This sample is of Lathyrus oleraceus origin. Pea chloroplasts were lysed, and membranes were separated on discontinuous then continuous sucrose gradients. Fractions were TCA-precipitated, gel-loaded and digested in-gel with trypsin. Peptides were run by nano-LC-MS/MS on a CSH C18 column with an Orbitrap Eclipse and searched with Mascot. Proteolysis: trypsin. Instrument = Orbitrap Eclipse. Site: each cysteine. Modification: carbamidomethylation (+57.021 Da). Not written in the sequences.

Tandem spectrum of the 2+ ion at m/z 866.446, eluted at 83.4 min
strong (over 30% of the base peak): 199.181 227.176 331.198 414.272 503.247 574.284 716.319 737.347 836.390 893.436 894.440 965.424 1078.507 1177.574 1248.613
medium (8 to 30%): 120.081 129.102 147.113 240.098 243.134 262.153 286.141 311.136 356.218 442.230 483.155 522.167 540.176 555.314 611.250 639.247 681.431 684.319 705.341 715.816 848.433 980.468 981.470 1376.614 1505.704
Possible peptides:
1. ILEQAVLEMNDDLTK (0.99)
PTMs: none; Formula: C74H126N18O27S; Explained intensity: 37%; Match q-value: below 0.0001; Organism: Pisum sativum; Measured neutral mass: 1730.877 Da; Order taken from the database: E8-M9, N10-T14
Assignments: y1-H2O 129.10, y1 147.11, a2 199.18, b2 227.18, b3 356.22, int LEQA 442.23, b5 555.31, y6 705.34, y8 965.42, y9 1078.51, y10 1177.57, y11 1248.61, y13 1505.70